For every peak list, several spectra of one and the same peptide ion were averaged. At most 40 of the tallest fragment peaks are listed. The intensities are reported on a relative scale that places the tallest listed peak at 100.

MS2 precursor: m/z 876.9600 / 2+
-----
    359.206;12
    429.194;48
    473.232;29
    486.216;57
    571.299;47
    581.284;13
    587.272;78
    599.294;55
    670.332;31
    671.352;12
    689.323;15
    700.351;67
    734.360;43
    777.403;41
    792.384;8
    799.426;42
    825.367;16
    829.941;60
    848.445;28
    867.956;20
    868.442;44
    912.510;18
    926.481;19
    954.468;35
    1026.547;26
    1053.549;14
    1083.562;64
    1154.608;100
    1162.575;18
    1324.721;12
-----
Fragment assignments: y4 at 473.232; y5 +N at 587.272; y6 +L at 700.351; y7 +V at 799.426; y8 +L at 912.510; y9 +N at 1026.547; y10 +G at 1083.562; y11 +A at 1154.608; y13 +GI at 1324.721; b4 at 429.194; b5 +G at 486.216; b6 +I at 599.294; b7 +A at 670.332; b10 +GNL at 954.468; b11 +V at 1053.549; b6-H2O at 581.284; a6 at 571.299; a10 at 926.481; precursor-H2O++ at 867.956; precursor-NH3++ at 868.442
Peptide call: AELDGIAGNLVLNDPNK (confidence 0.99)
Elemental formula: C75H125N21O27
Calculated monoisotopic mass: 1751.9054 Da
Backbone bonds with an ion: 10 of 16

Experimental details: This sample is of Zea mays origin. Frag. method: CID.